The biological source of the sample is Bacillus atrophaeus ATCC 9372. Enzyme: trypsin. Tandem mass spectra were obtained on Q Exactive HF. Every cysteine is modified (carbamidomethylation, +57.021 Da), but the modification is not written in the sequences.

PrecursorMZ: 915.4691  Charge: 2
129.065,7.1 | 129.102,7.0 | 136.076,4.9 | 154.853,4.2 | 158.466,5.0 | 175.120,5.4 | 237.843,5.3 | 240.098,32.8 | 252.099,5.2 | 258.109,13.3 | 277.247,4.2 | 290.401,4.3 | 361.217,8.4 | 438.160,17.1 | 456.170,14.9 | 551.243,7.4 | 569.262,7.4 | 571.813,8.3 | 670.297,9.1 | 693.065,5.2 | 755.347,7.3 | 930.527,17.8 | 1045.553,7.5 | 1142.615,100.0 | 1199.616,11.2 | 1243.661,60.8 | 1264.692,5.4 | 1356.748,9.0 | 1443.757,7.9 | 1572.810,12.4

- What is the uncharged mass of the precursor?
  Computed: 1828.924 Da. Method: (m/z − 1.00728) × 2.

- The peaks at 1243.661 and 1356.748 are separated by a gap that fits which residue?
  Subtraction gives 113.087, which matches the residue mass of leucine or isoleucine (L/I) (113.084).

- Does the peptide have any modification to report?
  No modifications to list.

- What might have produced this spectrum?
  EQESITPDQSLLQSVR (confident)

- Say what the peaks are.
  - y1, 175.120
- y3, 361.217
- y8, 930.527
- y9, 1045.553
- y10, 1142.615
- y10 2+, 571.813
- y11, 1243.661
- y12, 1356.748
- y13, 1443.757
- y14, 1572.810
- b2, 258.109
- b2-H2O, 240.098
- b4-H2O, 456.170
- b5-H2O, 569.262
- b6-H2O, 670.297

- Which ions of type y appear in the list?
  y1, y3, y8, y9, y10, y11, y12, y13 and y14.

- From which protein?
  Adenine deaminase (ade, A0ABM5LVW2), residues 360 to 375.

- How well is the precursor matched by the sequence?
  From the calculated m/z, 915.4656, an error of +3.8 ppm follows.

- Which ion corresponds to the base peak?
  m/z 1142.615 is identified as y10, representing the last 10 residues (PDQSLLQSVR), charge 1+.